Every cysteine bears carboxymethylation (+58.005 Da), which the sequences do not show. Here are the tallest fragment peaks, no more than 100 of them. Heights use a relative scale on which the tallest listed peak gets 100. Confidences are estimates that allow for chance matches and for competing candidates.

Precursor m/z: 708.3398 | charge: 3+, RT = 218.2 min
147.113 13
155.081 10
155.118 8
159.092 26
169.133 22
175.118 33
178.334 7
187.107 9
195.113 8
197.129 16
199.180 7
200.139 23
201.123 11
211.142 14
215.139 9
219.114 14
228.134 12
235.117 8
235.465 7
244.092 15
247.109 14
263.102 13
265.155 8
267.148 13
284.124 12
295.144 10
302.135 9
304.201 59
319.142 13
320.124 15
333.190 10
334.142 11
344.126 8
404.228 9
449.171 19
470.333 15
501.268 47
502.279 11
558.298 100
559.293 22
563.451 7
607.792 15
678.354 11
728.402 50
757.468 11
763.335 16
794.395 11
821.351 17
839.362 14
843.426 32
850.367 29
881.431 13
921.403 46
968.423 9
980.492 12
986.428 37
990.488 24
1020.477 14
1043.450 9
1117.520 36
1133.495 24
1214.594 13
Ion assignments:
y1: 175.118
int. GLG: 228.134
b2: 235.117
int. FDG: 320.124
y3: 333.190
y4: 404.228
y5: 501.268
y6: 558.298
y8: 728.402
b7-H2O: 821.351
b7: 839.362
y9: 843.426
b8-H2O: 968.423
b8: 986.428
y10: 990.488
b9: 1133.495
Best match: HPVFNEDFFFDGLGPASAR, probability 0.99
Modifications: none | Chemical formula: C99H135N25O28 | Calculated monoisotopic mass: 2121.9908 Da | Precursor mass error: +3.2 ppm | Explained intensity: 39% | Observed mass: 2121.998 Da | Order not fixed by the main ion series: H1-P2, V3-D7, G12-L13, S17-A18

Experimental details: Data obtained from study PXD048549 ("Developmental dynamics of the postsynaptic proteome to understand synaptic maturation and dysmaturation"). Species listed for the study: Callithrix jacchus and Mus musculus. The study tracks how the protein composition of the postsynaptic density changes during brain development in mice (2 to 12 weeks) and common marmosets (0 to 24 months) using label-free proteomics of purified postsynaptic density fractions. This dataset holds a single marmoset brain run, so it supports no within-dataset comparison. Recorded for this sample: health: normal; time: adult; extract: postsynaptic density fraction. The protein sample was treated with trypsin for digestion. Mass spectrometer Q Exactive HF-X, fragmentation HCD.